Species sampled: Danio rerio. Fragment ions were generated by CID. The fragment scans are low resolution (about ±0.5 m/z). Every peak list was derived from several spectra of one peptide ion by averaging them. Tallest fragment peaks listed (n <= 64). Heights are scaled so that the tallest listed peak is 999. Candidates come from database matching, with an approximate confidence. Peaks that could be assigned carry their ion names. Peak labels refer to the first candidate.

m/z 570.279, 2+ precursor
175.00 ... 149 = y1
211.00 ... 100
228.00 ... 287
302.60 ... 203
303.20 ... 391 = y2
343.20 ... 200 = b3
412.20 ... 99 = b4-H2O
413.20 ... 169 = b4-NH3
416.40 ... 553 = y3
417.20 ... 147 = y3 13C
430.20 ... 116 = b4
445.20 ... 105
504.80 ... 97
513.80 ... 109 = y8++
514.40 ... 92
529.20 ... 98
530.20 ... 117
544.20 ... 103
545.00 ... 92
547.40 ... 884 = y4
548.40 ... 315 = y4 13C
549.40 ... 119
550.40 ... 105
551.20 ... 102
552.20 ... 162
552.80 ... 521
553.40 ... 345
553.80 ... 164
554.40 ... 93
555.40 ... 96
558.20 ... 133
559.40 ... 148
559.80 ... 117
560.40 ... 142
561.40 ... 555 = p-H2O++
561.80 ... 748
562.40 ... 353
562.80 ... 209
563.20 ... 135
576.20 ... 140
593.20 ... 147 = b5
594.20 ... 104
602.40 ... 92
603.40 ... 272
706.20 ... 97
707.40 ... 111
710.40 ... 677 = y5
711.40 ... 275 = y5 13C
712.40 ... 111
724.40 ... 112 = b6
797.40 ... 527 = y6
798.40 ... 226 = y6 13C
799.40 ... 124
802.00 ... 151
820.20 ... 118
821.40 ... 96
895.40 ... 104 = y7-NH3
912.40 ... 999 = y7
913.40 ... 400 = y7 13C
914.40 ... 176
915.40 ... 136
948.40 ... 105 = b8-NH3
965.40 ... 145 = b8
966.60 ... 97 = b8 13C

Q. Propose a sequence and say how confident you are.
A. {"LNDSYMLQR": 0.99}

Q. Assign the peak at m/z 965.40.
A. m/z 965.40 is b8: the first 8 residues (LNDSYMLQ), charge 1+.

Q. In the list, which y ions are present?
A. y1, y2, y3, y4, y5, y6, y7 and y8.

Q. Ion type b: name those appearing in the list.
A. b3, b4, b5, b6 and b8.

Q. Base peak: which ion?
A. Identity of m/z 912.40: y7 - the last 7 residues (DSYMLQR), charge 1+.